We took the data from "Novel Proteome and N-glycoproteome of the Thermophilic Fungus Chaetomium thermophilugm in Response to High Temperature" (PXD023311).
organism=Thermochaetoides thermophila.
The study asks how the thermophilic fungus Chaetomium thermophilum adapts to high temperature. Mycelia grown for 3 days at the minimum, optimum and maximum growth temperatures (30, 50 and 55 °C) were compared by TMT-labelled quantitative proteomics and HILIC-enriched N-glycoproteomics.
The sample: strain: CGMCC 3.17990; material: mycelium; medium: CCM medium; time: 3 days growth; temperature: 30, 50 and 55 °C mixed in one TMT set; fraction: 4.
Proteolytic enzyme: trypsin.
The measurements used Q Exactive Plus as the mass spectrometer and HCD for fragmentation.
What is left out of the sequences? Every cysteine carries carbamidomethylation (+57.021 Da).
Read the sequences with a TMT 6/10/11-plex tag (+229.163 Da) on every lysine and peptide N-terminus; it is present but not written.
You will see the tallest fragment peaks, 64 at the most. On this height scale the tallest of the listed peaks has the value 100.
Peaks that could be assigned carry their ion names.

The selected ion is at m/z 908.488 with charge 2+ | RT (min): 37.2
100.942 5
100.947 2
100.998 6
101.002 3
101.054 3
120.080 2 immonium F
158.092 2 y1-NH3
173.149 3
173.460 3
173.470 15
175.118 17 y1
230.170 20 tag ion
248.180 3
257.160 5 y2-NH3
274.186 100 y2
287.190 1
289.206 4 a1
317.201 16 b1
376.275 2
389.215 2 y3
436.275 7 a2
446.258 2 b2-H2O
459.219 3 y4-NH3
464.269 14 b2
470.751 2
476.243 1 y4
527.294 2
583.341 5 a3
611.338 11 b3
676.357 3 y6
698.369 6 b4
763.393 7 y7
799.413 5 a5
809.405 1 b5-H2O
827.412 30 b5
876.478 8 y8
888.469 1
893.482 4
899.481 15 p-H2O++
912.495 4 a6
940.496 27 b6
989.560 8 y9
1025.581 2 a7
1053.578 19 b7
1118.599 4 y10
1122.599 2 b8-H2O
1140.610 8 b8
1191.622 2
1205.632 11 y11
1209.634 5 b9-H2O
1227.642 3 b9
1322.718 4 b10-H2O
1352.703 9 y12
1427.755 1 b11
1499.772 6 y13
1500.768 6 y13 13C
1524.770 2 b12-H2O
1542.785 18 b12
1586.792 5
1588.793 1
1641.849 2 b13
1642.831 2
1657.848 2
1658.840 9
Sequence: SFFSEIISSISDVR - 0.99
Intensity explained: 85%; Bonds covered: 13 of 13; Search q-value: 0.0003; Protein match: Protein phosphatase PP2A regulatory subunit B (CTHT_0010180, G0S0I9); Organism: Chaetomium thermophilum